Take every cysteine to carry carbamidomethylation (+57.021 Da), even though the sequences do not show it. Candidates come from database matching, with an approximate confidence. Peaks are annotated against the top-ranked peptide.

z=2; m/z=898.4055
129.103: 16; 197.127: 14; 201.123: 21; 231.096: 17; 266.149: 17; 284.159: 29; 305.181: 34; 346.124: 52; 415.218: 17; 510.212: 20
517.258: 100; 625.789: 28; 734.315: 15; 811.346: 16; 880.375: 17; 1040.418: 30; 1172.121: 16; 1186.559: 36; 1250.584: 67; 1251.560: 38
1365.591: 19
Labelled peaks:
305.181	y3
517.258	y5
1040.418	y9
1250.584	y11
625.789	y11^2+
1365.591	y12
201.123	b2
129.103	y1-H2O
284.159	b3-H2O
231.096	int(TE)
346.124	int(TED)
734.315	int(PLNDFM(+15.99))
Proposed peptides:
#1 VTTEDPLNDFM(+15.99)PDTGK (probable)
Mods: oxidation on M11
Theoretical neutral mass: 1794.7982 Da
Error: -1.0 ppm
Explained intensity: 69%
Cleavages seen: 6 of 15
Species: Bacillus atrophaeus
Stretches of unproven order: V1-T2, T3-E4, P6-L7, N8-M11, P12-D13, T14-K16

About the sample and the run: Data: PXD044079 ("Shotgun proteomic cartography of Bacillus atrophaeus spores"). Sampled organism(s): Bacillus atrophaeus ATCC 9372. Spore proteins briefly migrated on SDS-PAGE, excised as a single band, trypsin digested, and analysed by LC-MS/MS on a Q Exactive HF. Experimental condition: strain: ATCC 9372; material: spores; extract: SDS-PAGE single band, trypsin digest. The peptides result from digestion with trypsin. Measured on Q Exactive HF.